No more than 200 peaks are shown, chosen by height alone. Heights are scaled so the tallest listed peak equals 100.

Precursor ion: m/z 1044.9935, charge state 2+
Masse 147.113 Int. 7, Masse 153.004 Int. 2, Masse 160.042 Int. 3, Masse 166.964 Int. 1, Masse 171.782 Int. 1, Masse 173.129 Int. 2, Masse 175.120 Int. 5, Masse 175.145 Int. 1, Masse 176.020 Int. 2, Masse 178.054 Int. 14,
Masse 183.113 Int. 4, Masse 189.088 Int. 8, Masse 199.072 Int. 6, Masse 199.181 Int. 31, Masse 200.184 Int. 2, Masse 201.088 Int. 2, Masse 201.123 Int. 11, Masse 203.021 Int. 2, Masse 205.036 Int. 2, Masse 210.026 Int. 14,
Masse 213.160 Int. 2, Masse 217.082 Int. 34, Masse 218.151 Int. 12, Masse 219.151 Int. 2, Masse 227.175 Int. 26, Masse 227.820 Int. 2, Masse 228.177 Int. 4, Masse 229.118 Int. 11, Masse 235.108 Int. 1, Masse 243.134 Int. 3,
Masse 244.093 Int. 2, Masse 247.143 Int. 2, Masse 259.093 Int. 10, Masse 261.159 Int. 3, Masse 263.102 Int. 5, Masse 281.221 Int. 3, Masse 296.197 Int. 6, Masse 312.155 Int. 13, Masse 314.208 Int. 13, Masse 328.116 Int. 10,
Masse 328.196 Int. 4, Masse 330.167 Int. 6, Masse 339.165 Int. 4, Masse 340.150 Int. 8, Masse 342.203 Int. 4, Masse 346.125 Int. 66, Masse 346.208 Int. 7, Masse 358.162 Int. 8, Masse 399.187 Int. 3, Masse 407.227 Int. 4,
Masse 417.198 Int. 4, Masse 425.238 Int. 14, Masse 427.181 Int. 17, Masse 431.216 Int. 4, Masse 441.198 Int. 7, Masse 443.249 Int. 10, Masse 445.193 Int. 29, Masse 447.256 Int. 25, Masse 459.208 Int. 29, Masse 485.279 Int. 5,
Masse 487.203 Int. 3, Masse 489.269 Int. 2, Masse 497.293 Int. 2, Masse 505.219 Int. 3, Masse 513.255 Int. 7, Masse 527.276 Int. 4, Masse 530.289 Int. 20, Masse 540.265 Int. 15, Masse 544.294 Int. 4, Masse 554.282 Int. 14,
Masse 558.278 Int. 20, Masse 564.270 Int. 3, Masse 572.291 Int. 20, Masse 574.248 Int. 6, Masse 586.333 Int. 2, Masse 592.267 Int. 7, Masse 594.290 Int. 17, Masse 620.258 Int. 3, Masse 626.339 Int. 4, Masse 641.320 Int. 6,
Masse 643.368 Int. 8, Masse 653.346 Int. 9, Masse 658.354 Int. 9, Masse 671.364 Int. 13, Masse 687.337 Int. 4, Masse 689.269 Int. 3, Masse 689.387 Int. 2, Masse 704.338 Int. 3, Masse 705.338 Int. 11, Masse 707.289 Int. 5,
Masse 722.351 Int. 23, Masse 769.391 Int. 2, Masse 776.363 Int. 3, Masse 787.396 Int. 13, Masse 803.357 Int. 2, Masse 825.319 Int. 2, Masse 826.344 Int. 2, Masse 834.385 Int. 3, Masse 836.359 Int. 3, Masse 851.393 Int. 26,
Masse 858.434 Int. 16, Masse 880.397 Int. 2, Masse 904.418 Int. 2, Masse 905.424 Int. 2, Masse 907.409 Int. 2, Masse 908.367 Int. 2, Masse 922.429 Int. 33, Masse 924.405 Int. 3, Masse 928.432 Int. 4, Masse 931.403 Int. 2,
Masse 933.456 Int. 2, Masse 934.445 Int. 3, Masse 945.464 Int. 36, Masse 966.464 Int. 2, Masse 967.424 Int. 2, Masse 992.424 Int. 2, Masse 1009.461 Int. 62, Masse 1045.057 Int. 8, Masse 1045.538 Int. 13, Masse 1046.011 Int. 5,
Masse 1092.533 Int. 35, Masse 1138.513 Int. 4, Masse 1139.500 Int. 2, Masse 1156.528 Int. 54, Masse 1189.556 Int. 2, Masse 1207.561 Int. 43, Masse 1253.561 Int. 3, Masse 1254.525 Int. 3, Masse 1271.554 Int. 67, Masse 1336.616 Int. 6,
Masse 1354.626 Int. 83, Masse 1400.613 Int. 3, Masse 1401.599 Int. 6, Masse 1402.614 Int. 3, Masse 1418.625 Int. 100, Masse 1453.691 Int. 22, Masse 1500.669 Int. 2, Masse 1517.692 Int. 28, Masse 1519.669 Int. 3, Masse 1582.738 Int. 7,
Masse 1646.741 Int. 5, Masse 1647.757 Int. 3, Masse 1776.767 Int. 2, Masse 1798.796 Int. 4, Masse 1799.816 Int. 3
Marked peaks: 147.113 -> y1+ +K, 218.151 -> y2+ +A, 346.208 -> y3+ +Q, 447.256 -> y4+ +T, 594.290 -> y5+ +M(ox), 722.351 -> y6+ +Q, 851.393 -> y7+ +E, 922.429 -> y8+ +A, 1009.461 -> y9+ +S, 1156.528 -> y10+ +F, 1271.554 -> y11+ +D, 1418.625 -> y12+ +F, 1517.692 -> y13+ +V, 1646.741 -> y14+ +E, 227.175 -> b2+ +LL, 314.208 -> b3+ +S, 443.249 -> b4+ +E, 572.291 -> b5+ +E, 671.364 -> b6+ +V, 933.456 -> b8+ +FD, 201.123 -> y2-NH3+, 328.196 -> y3-H2O+, 658.354 -> y6-CH4SO+, 704.338 -> y6-H2O+, 787.396 -> y7-CH4SO+, 858.434 -> y8-CH4SO+, 904.418 -> y8-H2O+, 945.464 -> y9-CH4SO+, 992.424 -> y9-NH3+, 1092.533 -> y10-CH4SO+, 1138.513 -> y10-H2O+, 1139.500 -> y10-NH3+, 1207.561 -> y11-CH4SO+, 1254.525 -> y11-NH3+, 1354.626 -> y12-CH4SO+, 1400.613 -> y12-H2O+, 1401.599 -> y12-NH3+, 1453.691 -> y13-CH4SO+, 1500.669 -> y13-NH3+, 1582.738 -> y14-CH4SO+, 296.197 -> b3-H2O+, 425.238 -> b4-H2O+, 554.282 -> b5-H2O+, 653.346 -> b6-H2O+, 199.181 -> a2+, 544.294 -> a5+, 643.368 -> a6+, 189.088 -> SE-CO internal, 199.072 -> SE-H2O internal, 201.088 -> AE internal, 217.082 -> SE internal, 219.151 -> VF-CO internal, 229.118 -> EV internal, 235.108 -> FS internal, 247.143 -> VF internal, 259.093 -> EE internal, 263.102 -> FD internal, 312.155 -> LSE-H2O internal, 328.116 -> SEE-H2O internal, 330.167 -> LSE internal, 340.150 -> EEV-H2O internal, 346.125 -> SEE internal, 358.162 -> EEV internal, 445.193 -> SEEV internal, 459.208 -> LSEE internal, 200.184 -> a2+ isotope, 228.177 -> b2+ isotope, 1402.614 -> y12-NH3+ isotope, 1647.757 -> y14+ isotope
Match: LLSEEVFDFSAEQM(ox)TQAK
Est. probability: 99%
Mods: oxidation on M14; Chemical formula: C91H141N21O33S; Precursor error: +0.1 ppm; Matched intensity: 78%; Bonds covered: 16 of 17; From protein: Exportin-1 (CRM1, P30822); Residues whose order the peaks leave open: none

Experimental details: Species listed for the study: Chlamydomonas reinhardtii and Saccharomyces cerevisiae. Conditions of this sample: material: cell lysate; medium: full medium with 2% glucose; extract: GFP-Trap co-immunoprecipitation, on-bead tryptic digest. Protein digestion was performed with trypsin. The peptides were measured on Q Exactive HF. Fragment peaks have been charge-reduced to 1+ wherever their charge could be determined.